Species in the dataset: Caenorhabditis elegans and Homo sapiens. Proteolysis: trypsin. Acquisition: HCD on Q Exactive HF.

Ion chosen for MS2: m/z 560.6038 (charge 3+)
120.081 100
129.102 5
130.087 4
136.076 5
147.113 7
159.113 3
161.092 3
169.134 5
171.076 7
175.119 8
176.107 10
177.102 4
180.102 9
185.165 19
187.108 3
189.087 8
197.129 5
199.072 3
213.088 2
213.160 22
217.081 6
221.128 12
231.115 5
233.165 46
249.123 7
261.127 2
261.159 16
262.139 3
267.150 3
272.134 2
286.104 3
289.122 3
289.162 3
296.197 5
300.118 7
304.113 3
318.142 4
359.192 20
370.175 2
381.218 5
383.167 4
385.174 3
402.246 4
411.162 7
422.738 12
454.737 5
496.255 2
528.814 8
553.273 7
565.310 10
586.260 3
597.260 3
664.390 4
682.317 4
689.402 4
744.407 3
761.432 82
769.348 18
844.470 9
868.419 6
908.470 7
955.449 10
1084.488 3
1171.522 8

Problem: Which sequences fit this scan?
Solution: FLFTSESVSEGHPDK
Reliability: 0.99

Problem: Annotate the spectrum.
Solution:
| m/z | ion |
|---|---|
| 147.113 | y1 |
| 262.139 | y2 |
| 359.192 | y3 |
| 180.102 | y3(2+) |
| 496.255 | y4 |
| 553.273 | y5 |
| 682.317 | y6 |
| 769.348 | y7 |
| 385.174 | y7(2+) |
| 868.419 | y8 |
| 955.449 | y9 |
| 1084.488 | y10 |
| 1171.522 | y11 |
| 586.260 | y11(2+) |
| 261.159 | b2 |
| 129.102 | y1-H2O |
| 130.087 | y1-NH3 |
| 233.165 | a2 |
| 159.113 | SV-CO internal |
| 161.092 | TS-CO internal |
| 171.076 | TS-H2O internal |
| 187.108 | SV internal |
| 189.087 | TS internal |
| 199.072 | SE-H2O internal |
| 213.088 | PD internal |
| 217.081 | SE internal |
| 221.128 | FT-CO internal |
| 231.115 | FT-H2O internal |
| 249.123 | FT internal |
| 286.104 | SES-H2O internal |
| 304.113 | SES internal |
| 411.162 | SEGH internal |
| 120.081 | immonium F |
Probably mixed in: VLM[+15.9949]PVYLNR, charge 2, m/z 560.81; its peaks: y1 175.119, b2 213.160, y2 289.162, y3 402.246, y4 565.310, y6 761.432, y7 908.470